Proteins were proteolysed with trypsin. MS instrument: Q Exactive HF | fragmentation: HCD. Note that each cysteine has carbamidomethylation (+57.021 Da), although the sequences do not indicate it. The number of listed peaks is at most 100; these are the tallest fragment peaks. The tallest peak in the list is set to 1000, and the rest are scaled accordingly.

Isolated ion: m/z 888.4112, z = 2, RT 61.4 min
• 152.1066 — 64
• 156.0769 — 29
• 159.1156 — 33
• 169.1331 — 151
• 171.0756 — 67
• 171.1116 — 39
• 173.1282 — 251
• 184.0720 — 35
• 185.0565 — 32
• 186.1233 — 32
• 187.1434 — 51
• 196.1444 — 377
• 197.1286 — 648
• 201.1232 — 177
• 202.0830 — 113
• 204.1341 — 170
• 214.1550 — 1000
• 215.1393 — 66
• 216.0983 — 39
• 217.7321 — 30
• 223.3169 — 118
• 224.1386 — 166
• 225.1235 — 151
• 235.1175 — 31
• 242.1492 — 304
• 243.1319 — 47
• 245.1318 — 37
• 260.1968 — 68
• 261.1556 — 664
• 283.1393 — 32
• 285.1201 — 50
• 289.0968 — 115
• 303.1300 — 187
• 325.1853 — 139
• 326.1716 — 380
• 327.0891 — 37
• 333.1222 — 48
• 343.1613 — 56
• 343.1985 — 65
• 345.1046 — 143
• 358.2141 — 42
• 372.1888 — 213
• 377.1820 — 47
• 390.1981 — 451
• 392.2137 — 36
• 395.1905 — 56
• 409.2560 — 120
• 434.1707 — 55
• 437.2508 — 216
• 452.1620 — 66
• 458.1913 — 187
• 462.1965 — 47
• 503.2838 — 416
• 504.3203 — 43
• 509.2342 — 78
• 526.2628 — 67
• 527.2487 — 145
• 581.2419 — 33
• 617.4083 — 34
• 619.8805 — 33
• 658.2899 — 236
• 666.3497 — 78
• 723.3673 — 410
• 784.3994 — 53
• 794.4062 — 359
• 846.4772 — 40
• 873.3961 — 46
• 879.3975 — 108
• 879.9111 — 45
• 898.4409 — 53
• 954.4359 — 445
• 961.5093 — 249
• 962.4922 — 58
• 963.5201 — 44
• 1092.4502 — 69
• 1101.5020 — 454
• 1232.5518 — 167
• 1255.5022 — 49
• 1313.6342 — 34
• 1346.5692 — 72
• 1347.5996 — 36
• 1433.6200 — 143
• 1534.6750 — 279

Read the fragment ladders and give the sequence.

The precursor appears at m/z 888.4112 with charge 2+; its neutral mass is 1774.808 Da.

y series from the C-terminal end, starting value H2O + H+ (19.018):
y2 204.1341: +185.1163 = maybe G + K; order not shown
y3 261.1556: +57.0215 = G
y4 390.1981: +129.0425 = E
y5 503.2838: +113.0857 = L/I
y6 666.3497: +163.0659 = Y
y7 723.3673: +57.0176 = G
y8 794.4062: +71.0389 = A
y9 954.4359: +160.0297 = C(+57.02)
y10 1101.5020: +147.0661 = F
y11 1232.5518: +131.0498 = M
y13 1433.6200: +201.0682 = maybe N + S; order not shown
y14 1534.6750: +101.0550 = T
Subtracting the last y ion from MH+: 241.14 = maybe L/I + Q; order not shown

b series | from N-terminus | start H+ (1.007):
b2 242.1492: +241.1419 = maybe L/I + Q; order not shown
b3 343.1985: +101.0493 = T

So far the sequence reads {241.1419}T{201.0682}MFCAGYLEG{185.1163}, with masses in place of the unread parts. L stands for leucine or isoleucine, which have the same mass.

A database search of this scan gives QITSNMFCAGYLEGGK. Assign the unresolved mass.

241.1419 Da is QI, whose residues add up to 241.143.
201.0682 Da is SN, whose residues add up to 201.075.
185.1163 Da is GK, whose residues add up to 185.116.
The whole peptide comes to 1774.802 Da, against 1774.808 measured.

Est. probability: 0.99
Fragment assignments: 184.0720 [internal-SN-H2O], 186.1233 [y2-H2O+], 187.1434 [internal-IT-CO], 197.1286 [internal-IT-H2O], 202.0830 [internal-SN], 204.1341 [y2+], 214.1550 [a2+], 215.1393 [internal-IT], 224.1386 [b2-H2O+], 225.1235 [b2-NH3+], 242.1492 [b2+], 243.1319 [internal-LE], 261.1556 [y3+], 285.1201 [internal-TSN-H2O], 289.0968 [internal-CAG], 303.1300 [internal-TSN], 325.1853 [b3-H2O+], 326.1716 [b3-NH3+], 333.1222 [internal-SNM], 343.1985 [b3+], 372.1888 [y4-H2O+], 390.1981 [y4+], 434.1707 [internal-TSNM], 452.1620 [internal-CAGY], 503.2838 [y5+], 526.2628 [b5-H2O+], 527.2487 [b5-NH3+], 658.2899 [b6-NH3+], 666.3497 [y6+], 723.3673 [y7+], 794.4062 [y8+], 879.3975 [parent-H2O++], 954.4359 [y9+], 1092.4502 [b10-H2O+], 1101.5020 [y10+], 1232.5518 [y11+], 1433.6200 [y13+], 1534.6750 [y14+]